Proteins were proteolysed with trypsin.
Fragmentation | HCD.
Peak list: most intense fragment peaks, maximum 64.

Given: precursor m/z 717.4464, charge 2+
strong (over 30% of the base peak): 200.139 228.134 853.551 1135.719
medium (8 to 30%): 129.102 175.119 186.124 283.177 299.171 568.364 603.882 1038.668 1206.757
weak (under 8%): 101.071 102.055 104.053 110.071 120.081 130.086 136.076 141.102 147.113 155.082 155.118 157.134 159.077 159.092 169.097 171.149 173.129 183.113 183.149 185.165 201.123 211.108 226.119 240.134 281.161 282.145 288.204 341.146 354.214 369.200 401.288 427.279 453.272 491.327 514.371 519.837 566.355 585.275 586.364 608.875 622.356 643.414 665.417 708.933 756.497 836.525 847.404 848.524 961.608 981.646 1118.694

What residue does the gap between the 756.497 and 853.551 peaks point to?
Measured gap 97.054 versus residue mass 97.053: a match to proline (P).

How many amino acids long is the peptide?
Residues: 13.

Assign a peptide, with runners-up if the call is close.
1. NIAPGKPLELLLR (confident)

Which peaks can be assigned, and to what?
102.055 immonium E
141.102 int AP-CO
155.082 int PG
169.097 int AP
175.119 y1
186.124 int GK
200.139 a2
211.108 b2-NH3
226.119 int APG
228.134 b2
281.161 b3-H2O
282.145 b3-NH3
283.177 int PGK
288.204 y2
299.171 b3
354.214 int APGK
401.288 y3
427.279 y7++
453.272 int PLEL
491.327 y8++
514.371 y4
519.837 y9++
566.355 int PLELL
568.364 y10++
603.882 y11++
622.356 int PGKPLE
643.414 y5
708.933 p-NH3++
756.497 y6
836.525 y7-NH3
853.551 y7
981.646 y8
1038.668 y9
1118.694 y10-NH3
1135.719 y10
1206.757 y11

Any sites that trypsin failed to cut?
Count: 0.